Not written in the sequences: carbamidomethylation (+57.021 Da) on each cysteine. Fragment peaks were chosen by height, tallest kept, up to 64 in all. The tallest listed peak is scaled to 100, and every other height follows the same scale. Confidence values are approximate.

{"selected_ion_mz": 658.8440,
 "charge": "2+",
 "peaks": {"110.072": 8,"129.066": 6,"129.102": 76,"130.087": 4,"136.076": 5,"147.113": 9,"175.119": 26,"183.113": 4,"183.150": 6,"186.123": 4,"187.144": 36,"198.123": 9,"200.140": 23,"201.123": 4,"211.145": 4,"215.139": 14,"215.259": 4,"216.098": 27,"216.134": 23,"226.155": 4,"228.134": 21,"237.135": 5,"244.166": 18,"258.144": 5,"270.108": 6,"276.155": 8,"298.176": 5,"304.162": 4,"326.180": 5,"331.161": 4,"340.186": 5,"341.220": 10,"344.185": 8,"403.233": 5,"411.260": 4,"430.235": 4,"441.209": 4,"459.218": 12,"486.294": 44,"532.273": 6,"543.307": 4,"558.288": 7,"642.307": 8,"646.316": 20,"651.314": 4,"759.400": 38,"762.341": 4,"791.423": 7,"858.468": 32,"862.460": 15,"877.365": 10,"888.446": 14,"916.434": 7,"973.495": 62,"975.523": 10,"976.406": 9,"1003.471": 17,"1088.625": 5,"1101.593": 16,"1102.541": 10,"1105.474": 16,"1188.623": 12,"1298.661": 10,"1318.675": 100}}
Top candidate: GASKDVLNEVER
ID confidence: 0.99
Mods: none
Theoretical neutral mass: 1315.6732 Da
Mass error: +0.2 ppm
Explained intensity: 31%
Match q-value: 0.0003
Measured neutral mass: 1315.673 Da
Stretches of unproven order: G1-A2
Ions assigned:
y1	175.119
y2	304.162
y3	403.233
y4	532.273
y5	646.316
y6	759.400
y7	858.468
y8	973.495
y9	1101.593
y10	1188.623
b2	129.066
b3	216.098
b5	459.218
b6	558.288
b4-18	326.180
b5-18	441.209
int. SKD	331.161

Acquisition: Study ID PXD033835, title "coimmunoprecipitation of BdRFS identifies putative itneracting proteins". Sample from Brachypodium distachyon. Sample details: material: leaf; health: healthy; extract: co-immunoprecipitation eluate, in-gel trypsin digest. Proteins were subjected to digestion with trypsin. Data were collected on Q Exactive HF. The software merged each recognised isotope cluster into one peak at charge 1.